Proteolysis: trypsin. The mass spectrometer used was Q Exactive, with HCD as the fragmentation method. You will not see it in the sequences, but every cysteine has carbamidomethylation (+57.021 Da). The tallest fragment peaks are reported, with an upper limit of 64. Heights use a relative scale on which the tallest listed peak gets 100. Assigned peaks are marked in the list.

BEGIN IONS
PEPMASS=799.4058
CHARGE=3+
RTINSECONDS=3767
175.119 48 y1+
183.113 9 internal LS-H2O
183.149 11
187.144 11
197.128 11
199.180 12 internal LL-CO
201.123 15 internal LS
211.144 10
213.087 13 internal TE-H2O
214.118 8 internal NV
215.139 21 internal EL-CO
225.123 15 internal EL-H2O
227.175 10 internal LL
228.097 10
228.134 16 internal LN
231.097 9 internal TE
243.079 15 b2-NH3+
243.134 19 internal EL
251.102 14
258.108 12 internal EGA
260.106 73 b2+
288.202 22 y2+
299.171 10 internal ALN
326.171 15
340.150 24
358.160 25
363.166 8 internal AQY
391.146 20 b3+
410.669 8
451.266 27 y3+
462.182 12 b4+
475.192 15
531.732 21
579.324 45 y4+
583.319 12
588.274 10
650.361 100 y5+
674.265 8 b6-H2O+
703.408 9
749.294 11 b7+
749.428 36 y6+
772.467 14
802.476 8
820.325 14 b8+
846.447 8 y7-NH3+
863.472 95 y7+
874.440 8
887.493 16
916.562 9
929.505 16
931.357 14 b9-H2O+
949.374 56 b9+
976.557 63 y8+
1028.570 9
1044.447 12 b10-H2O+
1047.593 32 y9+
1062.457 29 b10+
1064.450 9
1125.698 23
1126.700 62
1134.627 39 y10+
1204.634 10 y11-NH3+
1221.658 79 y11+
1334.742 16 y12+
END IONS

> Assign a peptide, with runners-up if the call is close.
MQMATEGAELLSSALNVAQYLR
Chance of being right: 0.99
Lower-ranked matches: none close

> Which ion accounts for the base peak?
At m/z 650.361 the ion is y5+, which denotes the last 5 residues (AQYLR), charge 1+.

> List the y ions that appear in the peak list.
y1, y2, y3, y4, y5, y6, y7, y8, y9, y10, y11 and y12.